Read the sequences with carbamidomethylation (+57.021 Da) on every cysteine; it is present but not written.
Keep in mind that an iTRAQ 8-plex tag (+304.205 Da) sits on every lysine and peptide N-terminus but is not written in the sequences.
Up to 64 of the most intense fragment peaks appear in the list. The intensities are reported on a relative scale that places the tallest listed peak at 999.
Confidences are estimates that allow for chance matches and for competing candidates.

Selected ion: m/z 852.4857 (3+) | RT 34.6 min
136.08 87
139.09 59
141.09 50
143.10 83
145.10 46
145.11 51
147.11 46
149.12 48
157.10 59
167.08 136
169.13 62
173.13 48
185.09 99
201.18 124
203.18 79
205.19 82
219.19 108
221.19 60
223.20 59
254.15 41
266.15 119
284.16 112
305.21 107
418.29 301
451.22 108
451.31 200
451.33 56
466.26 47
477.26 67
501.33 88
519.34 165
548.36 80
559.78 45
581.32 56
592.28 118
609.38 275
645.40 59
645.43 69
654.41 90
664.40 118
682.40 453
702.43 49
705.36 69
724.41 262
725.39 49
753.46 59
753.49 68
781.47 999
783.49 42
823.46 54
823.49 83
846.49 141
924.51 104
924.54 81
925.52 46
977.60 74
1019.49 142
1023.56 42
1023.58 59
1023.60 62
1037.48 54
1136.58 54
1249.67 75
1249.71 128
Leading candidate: ITYVPVGGGTPSVVTVDGTK - secure
Modified residues: only the fixed ones | Error: -4.5 ppm | Cleavages seen: 12 of 19 | Protein match: Tenascin C (TNC, A0ABI7X4E5) | Residues: 1833-1852 | Measured neutral mass: 2554.435 Da | Residues the ladder does not order: P5-V6, G7-T10, P11-V13, G18-T19
Ions assigned:
imm(Y) 136.08
internal VG 157.10
internal PS-H2O 167.08
internal PS 185.09
internal PVG 254.15
intact tag 305.21
b1 418.29
y1 451.31
b2-H2O 501.33
b2 519.34
y3 609.38
a3 654.41
b3-H2O 664.40
b3 682.40
y4 724.41
b4 781.47
y5 823.49
precursor-H2O+++ 846.49
y6 924.54
b6 977.60
y7 1023.60
b10 1249.71

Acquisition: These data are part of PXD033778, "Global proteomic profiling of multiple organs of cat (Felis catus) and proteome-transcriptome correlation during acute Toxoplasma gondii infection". This one is from Felis catus. Conditions of this sample: time: 7 days post-infection. Digestion was done with trypsin. Spectrometer: TripleTOF 5600.